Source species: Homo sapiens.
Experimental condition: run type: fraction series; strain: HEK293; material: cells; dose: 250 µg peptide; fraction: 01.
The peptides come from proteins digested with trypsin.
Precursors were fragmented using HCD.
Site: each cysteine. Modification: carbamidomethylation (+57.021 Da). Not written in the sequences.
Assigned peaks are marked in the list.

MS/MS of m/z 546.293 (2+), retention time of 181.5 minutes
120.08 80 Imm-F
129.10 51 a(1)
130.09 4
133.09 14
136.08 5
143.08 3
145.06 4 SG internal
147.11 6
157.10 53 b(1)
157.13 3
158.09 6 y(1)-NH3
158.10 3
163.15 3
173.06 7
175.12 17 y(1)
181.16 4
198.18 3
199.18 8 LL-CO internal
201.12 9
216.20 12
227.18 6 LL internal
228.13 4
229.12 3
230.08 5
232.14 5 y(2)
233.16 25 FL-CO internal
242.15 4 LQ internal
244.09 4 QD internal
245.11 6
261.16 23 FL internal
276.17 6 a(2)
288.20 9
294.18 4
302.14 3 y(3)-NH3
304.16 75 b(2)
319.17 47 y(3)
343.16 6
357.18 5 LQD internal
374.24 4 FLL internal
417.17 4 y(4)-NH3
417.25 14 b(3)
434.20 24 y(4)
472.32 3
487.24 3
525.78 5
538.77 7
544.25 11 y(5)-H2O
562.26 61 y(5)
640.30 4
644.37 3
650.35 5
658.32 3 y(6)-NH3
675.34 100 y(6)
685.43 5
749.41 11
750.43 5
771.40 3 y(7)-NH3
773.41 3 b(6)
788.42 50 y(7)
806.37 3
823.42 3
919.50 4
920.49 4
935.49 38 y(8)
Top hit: [+43.0058]-LFLLQDSGR
Confidence in the match: 99%
Elemental formula: C48H78N14O15
Monoisotopic mass: 1090.5771 Da
Bond coverage: 8 of 8
Protein match: tRNA (34-2'-O)-methyltransferase regulator WDR6 (WDR6, Q9NNW5)
Residues: 890-898
Neutral mass: 1090.571 Da
Residues whose order the peaks leave open: none